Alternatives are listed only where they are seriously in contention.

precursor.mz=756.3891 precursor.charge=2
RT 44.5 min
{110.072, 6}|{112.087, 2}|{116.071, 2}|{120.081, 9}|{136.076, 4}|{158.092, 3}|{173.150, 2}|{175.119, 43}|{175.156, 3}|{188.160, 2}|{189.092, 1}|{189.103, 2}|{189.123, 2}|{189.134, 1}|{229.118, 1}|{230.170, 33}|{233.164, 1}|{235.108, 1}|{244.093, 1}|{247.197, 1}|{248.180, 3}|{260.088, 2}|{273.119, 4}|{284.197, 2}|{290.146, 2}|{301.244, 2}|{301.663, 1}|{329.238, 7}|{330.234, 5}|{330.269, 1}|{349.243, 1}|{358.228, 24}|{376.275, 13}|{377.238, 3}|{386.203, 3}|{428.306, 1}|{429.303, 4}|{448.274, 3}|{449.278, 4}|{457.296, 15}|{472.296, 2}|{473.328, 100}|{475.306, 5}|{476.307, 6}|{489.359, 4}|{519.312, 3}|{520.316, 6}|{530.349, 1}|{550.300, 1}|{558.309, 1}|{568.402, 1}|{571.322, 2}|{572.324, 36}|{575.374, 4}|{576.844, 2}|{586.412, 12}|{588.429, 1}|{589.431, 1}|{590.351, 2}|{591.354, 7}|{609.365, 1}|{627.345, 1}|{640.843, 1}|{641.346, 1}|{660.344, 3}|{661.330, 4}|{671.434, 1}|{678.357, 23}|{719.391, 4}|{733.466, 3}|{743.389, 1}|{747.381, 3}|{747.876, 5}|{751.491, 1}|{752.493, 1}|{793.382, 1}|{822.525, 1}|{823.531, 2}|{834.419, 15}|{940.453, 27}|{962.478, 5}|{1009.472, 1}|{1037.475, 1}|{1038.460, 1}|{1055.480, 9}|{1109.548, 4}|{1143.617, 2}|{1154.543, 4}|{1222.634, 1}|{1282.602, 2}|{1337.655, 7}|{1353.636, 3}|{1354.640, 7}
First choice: [+229.1629]-QVN[+0.9840]FDQFLDR (very strong)
Modified residues: a TMT 6/10/11-plex tag on the N-terminus and deamidation on N3
Formula: C65[13C]4H103N16[15N]O21
Monoisotopic mass: 1510.7619 Da
Error: +1.2 ppm
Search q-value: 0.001
Protein: ABC transporter ATP-binding protein (DQK91_11760, A0A6P1ZJG6)
Location: 116-125
Measured neutral mass: 1510.764 Da
Stretches of unproven order: none
Peak identities: y1 (175.119); y2 (290.146); y4 (550.300); y5 (678.357); y6 (793.382); y7 (940.453); y8 (1055.480); y9 (1154.543); b1 (358.228); b2 (457.296); b3 (572.324); b4 (719.391); b5 (834.419); b6 (962.478); b7 (1109.548); b8 (1222.634); b9 (1337.655); y1-NH3 (158.092); y2-NH3 (273.119); y3-NH3 (386.203); y5-H2O (660.344); y5-NH3 (661.330); y8-H2O (1037.475); y8-NH3 (1038.460); a1 (330.234); a2 (429.303); precursor-H2O++ (747.381); precursor-NH3++ (747.876); int. LD (229.118); int. DQ (244.093); R-NH3 immonium (112.087); F immonium (120.081); intact tag (230.170)

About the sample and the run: In terms of species, the sample is from Oceanidesulfovibrio marinus. Sample conditions: run type: fraction series; strain: CS1; material: cells. Enzymatic digestion was performed using trypsin. Run on Q Exactive Plus, fragmented with HCD.